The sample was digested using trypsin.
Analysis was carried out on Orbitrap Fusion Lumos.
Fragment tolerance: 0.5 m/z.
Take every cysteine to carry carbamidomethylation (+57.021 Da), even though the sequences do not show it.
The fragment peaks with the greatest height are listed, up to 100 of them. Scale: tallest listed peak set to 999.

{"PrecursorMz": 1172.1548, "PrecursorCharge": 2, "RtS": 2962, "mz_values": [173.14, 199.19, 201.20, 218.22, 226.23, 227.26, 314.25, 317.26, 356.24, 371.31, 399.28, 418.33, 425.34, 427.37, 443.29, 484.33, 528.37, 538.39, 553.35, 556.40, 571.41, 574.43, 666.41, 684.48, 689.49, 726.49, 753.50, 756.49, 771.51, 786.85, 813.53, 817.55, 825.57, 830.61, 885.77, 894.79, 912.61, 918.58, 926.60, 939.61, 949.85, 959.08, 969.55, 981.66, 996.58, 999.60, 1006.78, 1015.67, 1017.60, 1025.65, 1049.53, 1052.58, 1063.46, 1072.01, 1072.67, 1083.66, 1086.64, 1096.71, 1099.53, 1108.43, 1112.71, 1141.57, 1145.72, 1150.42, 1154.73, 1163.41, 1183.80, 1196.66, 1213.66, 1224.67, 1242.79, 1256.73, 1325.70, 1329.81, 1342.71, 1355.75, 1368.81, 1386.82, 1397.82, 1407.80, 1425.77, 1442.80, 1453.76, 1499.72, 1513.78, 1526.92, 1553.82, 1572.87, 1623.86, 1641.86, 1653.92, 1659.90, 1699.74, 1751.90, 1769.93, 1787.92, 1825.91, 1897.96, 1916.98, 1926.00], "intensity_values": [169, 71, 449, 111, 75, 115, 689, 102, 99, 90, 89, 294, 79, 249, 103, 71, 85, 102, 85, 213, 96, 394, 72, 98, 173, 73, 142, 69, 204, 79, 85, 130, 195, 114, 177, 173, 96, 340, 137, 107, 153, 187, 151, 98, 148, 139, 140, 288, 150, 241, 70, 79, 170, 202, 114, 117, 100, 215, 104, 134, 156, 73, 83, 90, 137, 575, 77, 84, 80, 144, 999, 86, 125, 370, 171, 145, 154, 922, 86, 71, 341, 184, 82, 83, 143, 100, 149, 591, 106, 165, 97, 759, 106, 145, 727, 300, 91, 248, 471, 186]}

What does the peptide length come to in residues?
Peptide length = 22 residues.

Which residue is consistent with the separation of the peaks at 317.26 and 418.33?
With a residue mass of 101.05, threonine (T) matches the gap of 101.07.

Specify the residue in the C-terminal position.
K, lysine.

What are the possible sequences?
- TVIIEQSWGSPKVTKDGVTVAK, high, 99%

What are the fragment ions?
173.14 is a2; 201.20 is b2; 218.22 is y2; 314.25 is b3; 317.26 is y3; 399.28 is a4; 418.33 is y4; 427.37 is b4; 528.37 is a5; 538.39 is b5-H2O; 556.40 is b5; 574.43 is y6; 666.41 is b6-H2O; 684.48 is b6; 689.49 is y7; 753.50 is b7-H2O; 771.51 is b7; 786.85 is y15^2+; 817.55 is y8; 830.61 is y16^2+; 894.79 is y17^2+; 918.58 is y9; 939.61 is b8-H2O; 959.08 is y18^2+; 996.58 is b9-H2O; 999.60 is y10-H2O; 1015.67 is y19^2+; 1017.60 is y10; 1083.66 is b10-H2O; 1145.72 is y11; 1163.41 is precursor-H2O^2+; 1242.79 is y12; 1329.81 is y13; 1368.81 is y14-H2O; 1386.82 is y14; 1397.82 is a13; 1407.80 is b13-H2O; 1425.77 is b13; 1526.92 is b14; 1572.87 is y15; 1659.90 is y16; 1751.90 is b16-H2O; 1769.93 is b16; 1787.92 is y17; 1916.98 is y18; 1926.00 is b18

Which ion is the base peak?
It is y12 at m/z 1242.79: the last 12 residues (PKVTKDGVTVAK), charge 1+.

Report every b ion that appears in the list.
b2, b3, b4, b5, b6, b7, b13, b14, b16 and b18.

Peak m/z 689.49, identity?
The peak at m/z 689.49 is y7: the last 7 residues (DGVTVAK), charge 1+.

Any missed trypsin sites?
Uncut after K12 and K15; total 2.